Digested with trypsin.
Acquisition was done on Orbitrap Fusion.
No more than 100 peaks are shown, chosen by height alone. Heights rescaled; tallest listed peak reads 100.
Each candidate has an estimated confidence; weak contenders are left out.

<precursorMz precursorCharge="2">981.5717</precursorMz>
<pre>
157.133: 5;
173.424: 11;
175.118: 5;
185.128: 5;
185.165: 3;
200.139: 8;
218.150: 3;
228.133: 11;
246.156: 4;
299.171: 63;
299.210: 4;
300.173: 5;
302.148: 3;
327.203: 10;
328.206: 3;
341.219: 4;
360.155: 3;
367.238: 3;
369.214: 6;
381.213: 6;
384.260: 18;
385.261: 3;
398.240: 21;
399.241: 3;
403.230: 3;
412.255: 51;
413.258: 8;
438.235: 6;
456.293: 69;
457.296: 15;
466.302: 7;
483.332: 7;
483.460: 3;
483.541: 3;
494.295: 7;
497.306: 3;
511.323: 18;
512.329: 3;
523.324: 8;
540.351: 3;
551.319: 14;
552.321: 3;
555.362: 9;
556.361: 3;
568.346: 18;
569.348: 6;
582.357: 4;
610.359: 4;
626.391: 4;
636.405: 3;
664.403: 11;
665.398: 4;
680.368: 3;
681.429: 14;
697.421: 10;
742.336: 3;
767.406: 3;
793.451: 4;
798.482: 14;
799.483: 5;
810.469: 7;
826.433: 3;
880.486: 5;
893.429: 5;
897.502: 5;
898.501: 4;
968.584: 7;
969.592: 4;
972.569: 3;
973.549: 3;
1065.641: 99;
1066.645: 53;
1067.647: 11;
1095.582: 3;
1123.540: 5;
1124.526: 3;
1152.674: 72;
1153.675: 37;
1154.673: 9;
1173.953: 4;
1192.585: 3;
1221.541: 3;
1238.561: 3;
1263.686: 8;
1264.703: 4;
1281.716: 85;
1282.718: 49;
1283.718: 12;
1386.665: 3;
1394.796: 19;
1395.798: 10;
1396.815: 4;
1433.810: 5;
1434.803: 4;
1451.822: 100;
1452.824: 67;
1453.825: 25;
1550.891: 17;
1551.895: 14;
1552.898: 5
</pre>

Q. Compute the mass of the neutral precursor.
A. Subtract 1.00728 from the m/z and multiply the result by 2: 1961.129 Da.

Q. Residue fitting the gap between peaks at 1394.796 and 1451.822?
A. Spacing 57.026 -> glycine (G), residue mass 57.021.

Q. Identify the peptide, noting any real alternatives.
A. {"AINLVGIESPGLTAAVPIAR": "high"}

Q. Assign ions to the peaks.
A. 1451.822 (y15), 1065.641 (y11), 1281.716 (y13), 1152.674 (y12), 456.293 (y4), 1452.824 (y15 iso1), 299.171 (b3), 1066.645 (y11 iso1), 412.255 (b4), 1282.718 (y13 iso1), 1153.675 (y12 iso1), 1453.825 (y15 iso2), 1394.796 (y14), 511.323 (b5), 384.260 (a4), 568.346 (b6), 1550.891 (y16), 457.296 (y4 iso1), 681.429 (b7), 798.482 (y8), 551.319 (b6-NH3), 1551.895 (y16 iso1), 1283.718 (y13 iso2), 664.403 (b7-NH3), 1067.647 (y11 iso2), 228.133 (internal IN), 327.203 (internal NLV), 1395.798 (y14 iso1), 555.362 (y5), 1154.673 (y12 iso2), 200.139 (internal IN-CO), 413.258 (b4 iso1), 494.295 (b5-NH3), 483.332 (a5), 810.469 (b8), 968.584 (y10), 569.348 (b6 iso1), 369.214 (internal PGLT), 880.486 (b9-NH3), 175.118 (y1), 300.173 (b3 iso1), 157.133 (a2), 1433.810 (y15-H2O), 897.502 (b9), 1552.898 (y16 iso2), 799.483 (y8 iso1), 185.128 (b2), 246.156 (y2), 793.451 (b8-NH3), 626.391 (y6), 898.501 (b9 iso1), 1434.803 (y15-H2O iso1), 341.219 (internal INL), 969.592 (y10 iso1), 552.321 (b6-NH3 iso1), 385.261 (a4 iso1), 512.329 (b5 iso1), 540.351 (a6), 972.569 (prec-H2O^2), 556.361 (y5 iso1), 328.206 (internal NLV iso1)

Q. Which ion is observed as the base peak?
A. Assignment for m/z 1451.822: y15, i.e. the last 15 residues (GIESPGLTAAVPIAR), charge 1+.